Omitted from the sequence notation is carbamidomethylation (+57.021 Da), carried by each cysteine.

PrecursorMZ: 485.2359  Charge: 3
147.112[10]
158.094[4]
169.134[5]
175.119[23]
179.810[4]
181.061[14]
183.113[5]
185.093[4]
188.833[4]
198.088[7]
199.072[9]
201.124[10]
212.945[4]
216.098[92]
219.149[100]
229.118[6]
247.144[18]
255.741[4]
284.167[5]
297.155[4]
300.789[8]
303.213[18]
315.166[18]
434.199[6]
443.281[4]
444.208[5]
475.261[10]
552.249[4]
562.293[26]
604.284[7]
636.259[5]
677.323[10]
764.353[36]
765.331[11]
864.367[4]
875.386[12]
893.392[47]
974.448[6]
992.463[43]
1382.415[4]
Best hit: FVSQVESDSGDRK
How sure: 99%
Alternative assignments: none found
Modified residues: none | Chemical formula: C60H96N18O24 | Error: +1.0 ppm | Matched intensity: 78% | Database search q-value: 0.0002 | Species: Rattus norvegicus | Observed mass: 1452.686 Da | Order taken from the database: F1-V2, S3-Q4, G10-D11
What each peak is: 147.112 [y1], 198.088 [internal SQ-H2O], 201.124 [internal VE-CO], 216.098 [internal SQ], 219.149 [a2], 229.118 [internal VE], 247.144 [b2], 297.155 [internal VSQ-H2O], 303.213 [y2], 315.166 [internal VSQ], 444.208 [internal SQVE], 475.261 [y4], 552.249 [y10-NH3++], 562.293 [y5], 604.284 [y11++], 677.323 [y6], 764.353 [y7], 893.392 [y8], 974.448 [y9-H2O], 992.463 [y9]

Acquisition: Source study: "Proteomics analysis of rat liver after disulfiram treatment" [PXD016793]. The sample material stems from Rattus norvegicus. The proteins were cleaved with trypsin. Which instrument and fragmentation? Q Exactive and HCD.